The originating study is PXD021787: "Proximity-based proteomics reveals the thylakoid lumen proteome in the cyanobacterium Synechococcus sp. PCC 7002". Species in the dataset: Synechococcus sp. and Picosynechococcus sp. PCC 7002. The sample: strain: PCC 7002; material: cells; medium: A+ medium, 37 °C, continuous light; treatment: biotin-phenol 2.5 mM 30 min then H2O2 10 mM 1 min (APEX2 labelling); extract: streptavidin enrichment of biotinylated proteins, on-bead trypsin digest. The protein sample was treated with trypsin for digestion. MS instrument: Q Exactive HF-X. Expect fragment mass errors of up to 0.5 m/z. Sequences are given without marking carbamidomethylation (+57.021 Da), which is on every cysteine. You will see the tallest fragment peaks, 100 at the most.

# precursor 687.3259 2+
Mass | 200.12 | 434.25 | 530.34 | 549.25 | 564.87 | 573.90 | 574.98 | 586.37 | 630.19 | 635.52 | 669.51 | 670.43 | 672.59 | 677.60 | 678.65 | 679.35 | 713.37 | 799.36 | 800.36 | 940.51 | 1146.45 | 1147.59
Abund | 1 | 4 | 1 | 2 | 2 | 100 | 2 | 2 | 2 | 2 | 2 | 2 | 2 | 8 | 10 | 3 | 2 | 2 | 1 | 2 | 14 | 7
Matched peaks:
  200.12 a2
  434.25 y4
  549.25 y5
  564.87 y10-H2O++
  573.90 y10++
  678.65 precursor-H2O++
  799.36 y7
  800.36 y7 isotope
  940.51 b8
  1146.45 y10
  1147.59 y10 isotope
Proposed peptide: NIPSYHIDSGDR (probable, 90%)
PTMs: none | Calculated monoisotopic mass: 1372.6371 Da | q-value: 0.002